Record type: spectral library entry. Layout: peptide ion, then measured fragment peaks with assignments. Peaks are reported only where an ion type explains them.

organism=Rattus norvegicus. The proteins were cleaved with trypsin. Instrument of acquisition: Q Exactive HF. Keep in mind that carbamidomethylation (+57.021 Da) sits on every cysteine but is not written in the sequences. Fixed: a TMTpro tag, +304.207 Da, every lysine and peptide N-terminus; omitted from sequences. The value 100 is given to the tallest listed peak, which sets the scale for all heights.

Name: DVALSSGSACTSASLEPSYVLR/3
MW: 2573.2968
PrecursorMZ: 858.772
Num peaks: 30
175.1187 11 y1
288.2028 5 y2
348.1562 5 internal-PSY
447.2235 4 internal-PSYV
519.3094 13 b2
590.3465 53 b3
675.4355 4 a4
703.4307 73 b4
717.3920 5 y6-NH3
734.4190 100 y6
772.4520 18 b5-H2O
790.4624 41 b5
863.4613 42 y7
877.4938 11 b6
916.5051 20 b7-H2O
934.5154 13 b7
976.5455 28 y8
993.5530 6 a8
1003.5373 26 b8-H2O
1021.5479 26 b8
1045.5692 4 y9-H2O
1063.5780 59 y9
1074.5752 24 b9-H2O
1092.5854 26 b9
1134.6150 30 y10
1203.6360 4 y11-H2O
1221.6471 32 y11
1252.6156 7 b10
1322.6945 22 y12
1482.7253 15 y13
Assignment confidence: 0.99

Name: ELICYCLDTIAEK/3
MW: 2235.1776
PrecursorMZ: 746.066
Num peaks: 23
136.0756 41 immonium Y
217.0818 8 internal-DT
305.2144 14 intact tag
324.1012 9 internal-CY
389.1490 9 internal-CLD
434.2569 12 b1
451.3198 45 y1
547.3410 30 b2
580.3624 42 y2
632.4311 7 a3
651.3997 94 y3
660.4250 100 b3
764.4838 17 y4
792.4609 8 a4
820.4556 84 b4
865.5313 8 y5
955.5240 9 a5
980.5604 10 y6
983.5187 49 b5
1115.5551 8 a6
1143.5494 34 b6
1454.6974 10 b9-H2O
1472.7086 6 b9
Assignment confidence: 0.99

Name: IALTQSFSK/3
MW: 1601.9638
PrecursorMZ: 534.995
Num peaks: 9
120.0807 100 immonium F
305.2142 34 intact tag
418.2982 27 b1
451.3196 75 y1
489.3353 43 b2
538.3516 36 y2
602.4192 33 b3
703.4669 14 b4
772.4513 11 y4
Assignment confidence: 0.99

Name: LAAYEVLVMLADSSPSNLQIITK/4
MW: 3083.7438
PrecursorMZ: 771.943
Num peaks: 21
136.0757 14 immonium Y
299.1350 6 internal-PSN
305.2147 8 intact tag
412.2195 4 internal-PSNL
418.2985 5 b1
451.3200 37 y1
540.2778 6 internal-PSNLQ
552.3677 43 y2
560.3726 11 b3
653.3615 4 internal-PSNLQI
665.4519 39 y3
723.4361 16 b4
746.4363 42 y11^2+
778.5361 22 y4
852.4785 86 b5
889.5687 4 y5-NH3
906.5947 11 y5
951.5471 100 b6
1064.6318 67 b7
1163.6996 29 b8
1317.8059 7 y9
Assignment confidence: 0.99